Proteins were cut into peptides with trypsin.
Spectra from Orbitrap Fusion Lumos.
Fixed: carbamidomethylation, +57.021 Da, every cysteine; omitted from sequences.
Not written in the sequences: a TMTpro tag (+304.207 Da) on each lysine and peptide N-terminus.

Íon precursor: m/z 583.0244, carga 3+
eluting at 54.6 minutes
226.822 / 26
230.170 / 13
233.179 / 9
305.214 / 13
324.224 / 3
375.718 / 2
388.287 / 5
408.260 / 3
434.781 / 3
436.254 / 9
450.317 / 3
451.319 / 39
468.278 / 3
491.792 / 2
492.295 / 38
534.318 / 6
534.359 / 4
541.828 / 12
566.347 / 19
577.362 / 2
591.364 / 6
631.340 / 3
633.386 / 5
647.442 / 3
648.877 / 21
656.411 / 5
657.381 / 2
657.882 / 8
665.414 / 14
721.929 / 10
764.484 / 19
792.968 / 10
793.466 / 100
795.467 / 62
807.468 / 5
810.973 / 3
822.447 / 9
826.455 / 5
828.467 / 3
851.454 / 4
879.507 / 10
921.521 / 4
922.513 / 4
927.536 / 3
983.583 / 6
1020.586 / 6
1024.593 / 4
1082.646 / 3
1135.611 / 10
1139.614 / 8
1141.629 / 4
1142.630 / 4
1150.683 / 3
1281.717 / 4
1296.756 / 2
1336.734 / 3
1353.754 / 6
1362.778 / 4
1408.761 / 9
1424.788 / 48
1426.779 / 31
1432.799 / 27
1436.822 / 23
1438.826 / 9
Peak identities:
451.32  y1
566.35  y2
665.41  y3
764.48  y4
879.51  y5
656.41  y6^2
436.25  b1
434.78  b2^2
983.58  b3
492.30  b3^2
1082.65  b4
541.83  b4^2
591.36  b5^2
1296.76  b6
648.88  b6^2
408.26  a1
305.21  tag ion
Suggested sequence: MKDVVDK
Chance of being right: 0.99
Modified residues: only the fixed ones
Monoisotopic mass: 1746.0531 Da
Precursor mass error: -1.0 ppm
Explained intensity: 29%
Cleavages seen: 6 of 6
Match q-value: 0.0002
Measured neutral mass: 1746.051 Da
Order not fixed by the main ion series: none